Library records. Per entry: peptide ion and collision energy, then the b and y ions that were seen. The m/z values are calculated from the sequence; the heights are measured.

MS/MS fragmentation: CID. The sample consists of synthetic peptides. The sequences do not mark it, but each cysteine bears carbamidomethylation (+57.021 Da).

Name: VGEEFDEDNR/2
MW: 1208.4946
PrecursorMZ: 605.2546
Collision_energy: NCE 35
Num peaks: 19
175.119 12 y1
286.140 14 b3
289.162 34 y2
398.167 17 y6++
404.189 26 y3
415.182 37 b4
462.688 12 y7++
527.210 20 y8++
533.231 31 y4
555.720 21 y9++
562.251 70 b5
648.258 85 y5
677.278 16 b6
795.327 100 y6
921.347 27 b8
924.369 47 y7
1035.390 23 b9
1053.412 5 y8
1110.433 13 y9

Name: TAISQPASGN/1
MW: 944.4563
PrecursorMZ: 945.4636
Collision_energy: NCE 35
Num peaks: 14
277.114 1 y3
286.176 1 b3
348.151 1 y4
373.208 1 b4
445.204 100 y5
501.267 4 b5
573.263 7 y6
598.320 2 b6
660.295 13 y7
669.357 7 b7
756.389 13 b8
773.379 9 y8
813.410 14 b9
844.416 1 y9

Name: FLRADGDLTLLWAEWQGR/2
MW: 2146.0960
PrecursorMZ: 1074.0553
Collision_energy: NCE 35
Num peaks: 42
360.199 1 y3
417.261 9 b3
488.298 3 b4
495.256 1 b9++
546.278 22 y4
579.806 1 y9++
603.325 79 b5
608.340 1 b11++
630.330 1 y10++
660.346 3 b6
675.321 3 y5
701.380 2 b12++
744.386 1 y12++
746.358 11 y6
772.896 1 y13++
775.373 81 b7
801.420 1 b14++
830.410 1 y14++
888.457 4 b8
894.459 2 b15++
932.437 15 y7
943.979 2 y16++
958.489 3 b16++
986.999 1 b17++
989.505 4 b9
1000.521 3 y17++
1045.521 15 y8
1102.589 6 b10
1158.605 8 y9
1215.673 14 b11
1259.653 11 y10
1372.737 97 y11
1401.753 9 b12
1472.790 5 b13
1487.764 5 y12
1544.786 100 y13
1601.832 19 b14
1659.812 6 y14
1730.850 9 y15
1787.911 2 b15
1915.970 1 b16
1972.992 3 b17

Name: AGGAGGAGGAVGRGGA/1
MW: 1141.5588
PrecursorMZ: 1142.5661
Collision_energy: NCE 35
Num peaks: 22
360.199 1 y4
371.167 2 b6
417.220 4 y5
442.204 1 b7
499.226 2 b8
516.289 4 y6
556.247 3 b9
587.326 3 y7
627.284 10 b10
644.347 3 y8
701.369 5 y9
726.353 7 b11
772.406 6 y10
783.374 4 b12
829.427 7 y11
886.449 9 y12
939.476 51 b13
957.486 8 y13
996.497 8 b14
1014.508 18 y14
1053.518 15 b15
1071.529 100 y15

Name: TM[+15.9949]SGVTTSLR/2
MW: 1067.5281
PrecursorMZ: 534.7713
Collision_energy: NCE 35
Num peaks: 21
175.119 4 y1
249.090 29 b2
288.203 2 y2
289.169 1 y5++
336.122 7 b3
338.703 1 y6++
367.214 1 y7++
375.235 12 y3
393.144 4 b4
476.283 19 y4
484.247 11 y9++
492.212 15 b5
577.330 53 y5
593.260 2 b6
676.399 11 y6
694.308 1 b7
733.420 24 y7
781.340 1 b8
820.452 100 y8
894.424 3 b9
967.488 1 y9

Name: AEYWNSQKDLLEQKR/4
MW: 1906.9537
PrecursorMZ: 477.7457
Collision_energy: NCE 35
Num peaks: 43
144.429 1 y3+++
152.111 1 y2++
175.119 2 y1
187.443 1 y4+++
201.087 70 b2
216.140 4 y3++
225.138 1 y5+++
301.175 1 y7+++
303.214 1 y2
337.203 2 y5++
364.150 9 b3
393.745 34 y6++
415.570 5 y10+++
431.272 3 y3
451.259 6 y7++
504.233 3 b8++
550.230 3 b4
560.315 6 y4
561.746 6 b9++
578.621 1 b14+++
579.336 3 y9++
612.979 100 y14+++
618.288 1 b10++
622.852 8 y10++
664.273 1 b5
673.399 4 y5
674.830 1 b11++
679.873 18 y11++
739.352 1 b12++
751.305 1 b6
772.913 3 y12++
786.483 1 y6
803.381 1 b13++
854.444 1 y13++
867.428 1 b14++
879.363 1 b7
901.510 1 y7
1007.458 1 b8
1029.605 1 y8
1122.485 1 b9
1235.569 1 b10
1244.696 1 y10
1348.653 1 b11

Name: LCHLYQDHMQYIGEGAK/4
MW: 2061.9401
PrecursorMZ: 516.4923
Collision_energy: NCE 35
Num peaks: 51
147.113 1 y1
202.611 1 y4++
206.094 1 b3++
218.150 1 y2
231.121 1 y5++
274.122 1 b2
275.171 5 y3
287.663 2 y6++
344.168 2 b5++
356.496 1 b8+++
369.195 1 y7++
378.518 1 y10+++
400.176 1 b9+++
404.214 2 y4
408.197 1 b6++
411.181 2 b3
459.547 1 y12+++
461.235 64 y5
465.711 1 b7++
498.745 8 y9++
524.265 1 b4
534.240 5 b8++
551.596 2 y14+++
553.918 1 b13+++
567.274 1 y10++
574.320 9 y6
597.282 3 y15+++
599.760 2 b9++
615.940 1 b15+++
624.788 3 y11++
639.619 1 b16+++
663.790 36 b10++
687.328 1 b5
688.817 10 y12++
737.383 7 y7
745.321 100 b11++
770.348 2 y13++
801.863 6 b12++
815.387 1 b6
826.891 1 y14++
830.374 3 b13++
865.441 1 y8
894.895 1 b14++
895.420 1 y15++
923.406 1 b15++
930.414 1 b7
975.435 1 y16++
996.482 1 y9
1067.473 1 b8
1133.541 1 y10
1198.513 1 b9

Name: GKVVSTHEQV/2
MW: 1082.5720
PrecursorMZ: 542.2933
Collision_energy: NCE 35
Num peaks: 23
186.124 21 b2
236.150 1 b5++
246.145 3 y2
285.192 19 b3
307.151 1 y5++
350.667 1 y6++
355.203 4 b7++
375.187 2 y3
384.261 33 b4
400.201 1 y7++
419.725 6 b8++
449.735 1 y8++
471.293 6 b5
483.754 100 b9++
512.246 13 y4
572.340 3 b6
613.294 11 y5
700.326 57 y6
709.399 14 b7
799.394 52 y7
838.442 16 b8
898.463 49 y8
966.500 1 b9